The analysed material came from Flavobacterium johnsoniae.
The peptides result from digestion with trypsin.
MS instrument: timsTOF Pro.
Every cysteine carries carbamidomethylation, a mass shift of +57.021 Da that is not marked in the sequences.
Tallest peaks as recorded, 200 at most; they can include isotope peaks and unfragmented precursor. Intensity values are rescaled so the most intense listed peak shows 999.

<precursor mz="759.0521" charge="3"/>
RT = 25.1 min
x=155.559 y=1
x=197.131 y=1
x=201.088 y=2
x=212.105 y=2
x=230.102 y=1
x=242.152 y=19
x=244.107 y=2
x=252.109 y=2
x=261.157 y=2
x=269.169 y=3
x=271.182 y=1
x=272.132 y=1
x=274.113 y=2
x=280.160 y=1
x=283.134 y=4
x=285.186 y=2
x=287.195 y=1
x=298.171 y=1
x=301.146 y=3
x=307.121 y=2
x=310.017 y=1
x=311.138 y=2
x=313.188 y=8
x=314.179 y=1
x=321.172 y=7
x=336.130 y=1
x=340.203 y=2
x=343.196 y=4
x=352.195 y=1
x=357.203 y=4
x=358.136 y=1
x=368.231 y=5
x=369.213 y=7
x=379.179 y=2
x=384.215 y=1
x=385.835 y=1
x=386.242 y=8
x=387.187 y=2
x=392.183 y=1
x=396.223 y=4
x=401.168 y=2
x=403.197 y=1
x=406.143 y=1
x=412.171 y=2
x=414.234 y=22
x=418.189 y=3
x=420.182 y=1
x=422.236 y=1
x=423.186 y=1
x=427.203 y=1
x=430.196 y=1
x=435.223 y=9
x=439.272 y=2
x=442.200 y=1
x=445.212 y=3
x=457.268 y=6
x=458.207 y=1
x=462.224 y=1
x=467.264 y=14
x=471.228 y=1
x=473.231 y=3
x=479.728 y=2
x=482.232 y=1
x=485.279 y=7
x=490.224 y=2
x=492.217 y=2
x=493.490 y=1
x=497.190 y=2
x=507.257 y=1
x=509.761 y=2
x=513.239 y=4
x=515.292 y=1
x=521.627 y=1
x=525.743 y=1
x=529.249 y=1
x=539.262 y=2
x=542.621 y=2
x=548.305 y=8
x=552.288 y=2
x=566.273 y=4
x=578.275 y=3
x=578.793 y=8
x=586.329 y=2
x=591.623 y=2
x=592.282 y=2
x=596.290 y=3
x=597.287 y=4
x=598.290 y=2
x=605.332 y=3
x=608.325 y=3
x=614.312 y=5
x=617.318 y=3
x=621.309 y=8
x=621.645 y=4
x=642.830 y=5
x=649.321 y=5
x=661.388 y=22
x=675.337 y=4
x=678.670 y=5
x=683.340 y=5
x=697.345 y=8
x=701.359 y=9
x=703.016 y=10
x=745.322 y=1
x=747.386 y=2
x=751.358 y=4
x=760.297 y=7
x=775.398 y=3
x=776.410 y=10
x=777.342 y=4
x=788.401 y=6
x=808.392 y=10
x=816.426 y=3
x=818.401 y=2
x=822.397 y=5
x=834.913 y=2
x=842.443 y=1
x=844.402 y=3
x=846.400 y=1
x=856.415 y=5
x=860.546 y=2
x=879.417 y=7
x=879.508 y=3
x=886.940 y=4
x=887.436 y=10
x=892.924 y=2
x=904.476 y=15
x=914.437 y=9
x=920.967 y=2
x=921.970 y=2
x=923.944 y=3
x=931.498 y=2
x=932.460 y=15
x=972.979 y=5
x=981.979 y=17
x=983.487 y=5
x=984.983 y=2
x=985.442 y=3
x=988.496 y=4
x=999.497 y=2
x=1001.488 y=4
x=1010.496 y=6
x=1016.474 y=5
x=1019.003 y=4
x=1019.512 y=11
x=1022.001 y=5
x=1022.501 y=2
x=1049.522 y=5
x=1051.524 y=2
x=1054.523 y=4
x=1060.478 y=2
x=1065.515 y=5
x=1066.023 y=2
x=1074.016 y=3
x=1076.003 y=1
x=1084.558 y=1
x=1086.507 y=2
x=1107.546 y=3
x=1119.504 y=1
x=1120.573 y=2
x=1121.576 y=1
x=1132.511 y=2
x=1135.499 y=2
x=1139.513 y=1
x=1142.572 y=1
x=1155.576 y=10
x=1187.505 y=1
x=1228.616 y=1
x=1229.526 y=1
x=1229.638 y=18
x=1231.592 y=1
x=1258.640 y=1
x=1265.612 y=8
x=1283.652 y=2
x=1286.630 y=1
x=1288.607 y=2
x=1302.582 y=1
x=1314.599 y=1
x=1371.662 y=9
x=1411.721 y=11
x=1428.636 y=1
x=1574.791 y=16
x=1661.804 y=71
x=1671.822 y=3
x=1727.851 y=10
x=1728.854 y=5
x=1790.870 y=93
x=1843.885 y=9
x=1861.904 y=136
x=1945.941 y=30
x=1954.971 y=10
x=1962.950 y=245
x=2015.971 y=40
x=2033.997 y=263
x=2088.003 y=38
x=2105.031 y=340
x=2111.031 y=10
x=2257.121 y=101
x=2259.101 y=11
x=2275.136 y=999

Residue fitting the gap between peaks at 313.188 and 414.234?
Gap: 101.046 | Match: threonine (T) | Residue mass: 101.048

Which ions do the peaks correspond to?
2275.136 [parent], 2105.031 [y19], 2033.997 [y18], 1962.950 [y17], 1861.904 [y16], 1790.870 [y15], 2015.971 [y18-H2O], 2088.003 [y19-NH3], 1945.941 [y17-NH3], 414.234 [b5], 661.388 [y6], 242.152 [b3], 981.979 [y17(2+)], 1574.791 [y13], 904.476 [y8], 467.264 [b6-H2O], 1411.721 [y12], 1155.576 [y10], 2111.031 [b20-H2O], 776.410 [y7], 887.436 [y8-NH3], 1954.971 [b18], 1727.851 [b16], 1371.662 [b13], 435.223 [y4], 1843.885 [y16-H2O], 548.305 [y5], 1265.612 [y11-H2O], 386.242 [a5], 313.188 [b4], 321.172 [y3], 683.340 [b8-H2O], 1728.854 [b16 13C], 972.979 [y17-H2O(2+)], 614.312 [b7], 678.670 [y18(3+)], 396.223 [b5-H2O], 886.940 [y15-H2O(2+)], 1001.488 [y9-NH3], 418.189 [y4-NH3], 201.088 [int AE], 920.967 [b17(2+)], 252.109 [int HN], 1120.573 [b11], 509.761 [y9(2+)], 507.257 [int SYKQ], 358.136 [int NQD], 846.400 [b9-H2O], 1121.576 [b11 13C]

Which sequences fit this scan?
GLAATAESYKQHNQDLINSSK [99%]